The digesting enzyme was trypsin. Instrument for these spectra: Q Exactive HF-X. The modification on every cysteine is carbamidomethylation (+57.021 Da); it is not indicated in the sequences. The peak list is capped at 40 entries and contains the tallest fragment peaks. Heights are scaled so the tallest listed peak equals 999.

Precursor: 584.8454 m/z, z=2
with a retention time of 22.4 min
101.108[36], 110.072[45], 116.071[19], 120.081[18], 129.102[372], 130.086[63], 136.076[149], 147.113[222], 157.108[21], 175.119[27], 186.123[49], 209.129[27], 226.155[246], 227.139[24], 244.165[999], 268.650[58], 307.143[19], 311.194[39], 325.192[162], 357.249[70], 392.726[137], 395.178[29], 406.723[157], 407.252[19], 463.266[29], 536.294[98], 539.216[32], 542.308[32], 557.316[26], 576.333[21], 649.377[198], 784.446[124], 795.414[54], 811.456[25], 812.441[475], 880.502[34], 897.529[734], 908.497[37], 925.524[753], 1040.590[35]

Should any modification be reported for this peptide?
No, none.

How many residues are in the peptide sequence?
9 residues.

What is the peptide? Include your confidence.
RIHELYLPK
Confidence in the match: 0.99

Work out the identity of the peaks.
imm(K) at 101.108 | imm(H) at 110.072 | y1-H2O at 129.102 | y1-NH3 at 130.086 | imm(Y) at 136.076 | y1 at 147.113 | y2-H2O at 226.155 | y2-NH3 at 227.139 | y2 at 244.165 | b4(2+) at 268.650 | b5(2+) at 325.192 | y3 at 357.249 | b6(2+) at 406.723 | b3 at 407.252 | b7(2+) at 463.266 | b4 at 536.294 | p-NH3(2+) at 576.333 | b5 at 649.377 | a6 at 784.446 | b6-NH3 at 795.414 | b6 at 812.441 | a7 at 897.529 | b7-NH3 at 908.497 | b7 at 925.524

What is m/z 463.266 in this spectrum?
The peak at m/z 463.266 belongs to b7(2+), i.e. the first 7 residues (RIHELYL), charge 2+.